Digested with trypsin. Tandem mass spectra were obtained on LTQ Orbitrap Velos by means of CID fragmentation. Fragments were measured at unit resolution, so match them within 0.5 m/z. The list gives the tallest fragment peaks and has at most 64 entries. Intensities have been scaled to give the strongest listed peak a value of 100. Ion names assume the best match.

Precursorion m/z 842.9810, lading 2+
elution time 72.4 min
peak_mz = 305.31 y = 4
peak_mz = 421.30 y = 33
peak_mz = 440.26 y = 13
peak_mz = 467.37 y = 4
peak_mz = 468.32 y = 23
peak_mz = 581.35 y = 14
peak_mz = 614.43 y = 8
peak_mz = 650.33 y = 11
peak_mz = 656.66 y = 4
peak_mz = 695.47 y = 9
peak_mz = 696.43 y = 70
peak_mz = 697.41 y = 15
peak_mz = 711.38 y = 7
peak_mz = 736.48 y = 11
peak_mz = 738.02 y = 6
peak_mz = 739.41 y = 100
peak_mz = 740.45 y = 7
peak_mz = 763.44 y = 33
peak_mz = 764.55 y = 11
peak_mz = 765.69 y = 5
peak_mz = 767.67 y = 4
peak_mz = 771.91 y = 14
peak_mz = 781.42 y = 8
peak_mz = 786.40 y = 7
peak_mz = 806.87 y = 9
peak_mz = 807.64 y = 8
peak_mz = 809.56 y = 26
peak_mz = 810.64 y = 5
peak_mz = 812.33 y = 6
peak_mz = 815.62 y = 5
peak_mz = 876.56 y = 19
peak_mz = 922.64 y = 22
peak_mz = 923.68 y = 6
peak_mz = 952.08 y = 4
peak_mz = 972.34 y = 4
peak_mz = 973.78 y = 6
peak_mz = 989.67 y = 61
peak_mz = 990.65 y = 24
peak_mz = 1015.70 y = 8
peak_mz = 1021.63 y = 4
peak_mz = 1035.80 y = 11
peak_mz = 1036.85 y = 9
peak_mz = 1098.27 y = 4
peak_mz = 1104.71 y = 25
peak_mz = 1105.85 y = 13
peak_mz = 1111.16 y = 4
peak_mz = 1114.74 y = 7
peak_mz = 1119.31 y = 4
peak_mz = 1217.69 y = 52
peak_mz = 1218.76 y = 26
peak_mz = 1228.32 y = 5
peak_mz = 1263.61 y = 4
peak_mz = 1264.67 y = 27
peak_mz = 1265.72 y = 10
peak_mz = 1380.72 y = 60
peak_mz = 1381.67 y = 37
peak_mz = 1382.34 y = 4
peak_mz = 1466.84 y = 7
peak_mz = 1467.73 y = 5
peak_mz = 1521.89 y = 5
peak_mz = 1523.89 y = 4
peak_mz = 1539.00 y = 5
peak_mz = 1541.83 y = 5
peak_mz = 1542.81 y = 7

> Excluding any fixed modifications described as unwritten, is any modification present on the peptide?
Yes. Modification(s): an iTRAQ 8-plex tag on the N-terminus.

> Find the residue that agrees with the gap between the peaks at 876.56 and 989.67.
The difference is 113.11, which corresponds to leucine or isoleucine (L/I), residue mass 113.08.

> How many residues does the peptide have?
Its length is 11 residues.

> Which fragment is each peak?
y3 +FVR	421.30
y5 +ND	650.33
y6 +L	763.44
y7 +I	876.56
y8 +L	989.67
y9 +D	1104.71
y10 +L	1217.69
b1 +[iTRAQ8plex]-Y	468.32
b2 +L	581.35
b3 +D	696.43
b4 +L	809.56
b5 +I	922.64
b6 +L	1035.80
b8 +ND	1264.67
a1	440.26
a4	781.42
b3 iso1	697.41
y6 iso1	764.55
b4 iso1	810.64
b5 iso1	923.68
y8 iso1	990.65
b6 iso1	1036.85
y9 iso1	1105.85
y10 iso1	1218.76
b8 iso1	1265.72

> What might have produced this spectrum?
[iTRAQ8plex]-YLDLILNDFVR (prob. 0.99)